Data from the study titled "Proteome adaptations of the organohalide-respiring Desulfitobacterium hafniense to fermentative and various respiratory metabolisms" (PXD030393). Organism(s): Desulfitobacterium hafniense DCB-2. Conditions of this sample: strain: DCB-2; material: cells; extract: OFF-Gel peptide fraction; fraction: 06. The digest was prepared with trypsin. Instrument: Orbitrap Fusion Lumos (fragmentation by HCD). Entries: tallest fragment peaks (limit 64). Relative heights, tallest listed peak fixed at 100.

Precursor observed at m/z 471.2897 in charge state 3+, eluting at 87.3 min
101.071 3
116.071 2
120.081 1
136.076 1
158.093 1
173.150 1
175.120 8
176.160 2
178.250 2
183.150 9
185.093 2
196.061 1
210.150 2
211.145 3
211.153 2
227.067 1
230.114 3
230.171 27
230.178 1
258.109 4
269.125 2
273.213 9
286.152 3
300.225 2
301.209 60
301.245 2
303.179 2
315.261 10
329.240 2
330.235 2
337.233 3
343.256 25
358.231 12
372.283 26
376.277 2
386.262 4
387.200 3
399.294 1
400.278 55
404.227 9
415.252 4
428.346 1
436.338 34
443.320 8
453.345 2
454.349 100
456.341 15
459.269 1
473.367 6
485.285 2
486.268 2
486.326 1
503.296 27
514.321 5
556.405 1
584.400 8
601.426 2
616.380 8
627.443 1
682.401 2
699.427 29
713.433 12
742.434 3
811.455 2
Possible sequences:
- (+229.16)-ILQDPIVTQR - 99%
Modified residues: a TMT 6/10/11-plex tag on the N-terminus | Theoretical neutral mass: 1410.8398 Da | Share of listed intensity explained: 34% | Bond coverage: 9 of 9 | Source protein: Endonuclease MutS2 (mutS2, B8G0M9) | Protein positions: 183-192
Identified fragments:
101.071 3 immonium Q
116.071 2 unknown
120.081 1 unknown
136.076 1 unknown
158.093 1 y1-NH3+
173.150 1 unknown
175.120 8 y1+
176.160 2 unknown
178.250 2 unknown
183.150 9 unknown
185.093 2 unknown
196.061 1 unknown
210.150 2 unknown
211.145 3 unknown
211.153 2 unknown
227.067 1 unknown
230.114 3 unknown
230.171 27 whole tag
230.178 1 unknown
258.109 4 unknown
269.125 2 unknown
273.213 9 unknown
286.152 3 y2-NH3+
300.225 2 unknown
301.209 60 unknown
301.245 2 unknown
303.179 2 y2+
315.261 10 a1+
329.240 2 unknown
330.235 2 unknown
337.233 3 unknown
343.256 25 b1+
358.231 12 unknown
372.283 26 unknown
376.277 2 unknown
386.262 4 unknown
387.200 3 y3-NH3+
399.294 1 unknown
400.278 55 unknown
404.227 9 y3+
415.252 4 unknown
428.346 1 a2+
436.338 34 unknown
443.320 8 unknown
453.345 2 unknown
454.349 100 unknown
456.341 15 b2+
459.269 1 unknown
473.367 6 unknown
485.285 2 y4-H2O+
486.268 2 y4-NH3+
486.326 1 unknown
503.296 27 y4+
514.321 5 unknown
556.405 1 a3+
584.400 8 b3+
601.426 2 unknown
616.380 8 y5+
627.443 1 unknown
682.401 2 b4-NH3+
699.427 29 b4+
713.433 12 y6+
742.434 3 unknown
811.455 2 unknown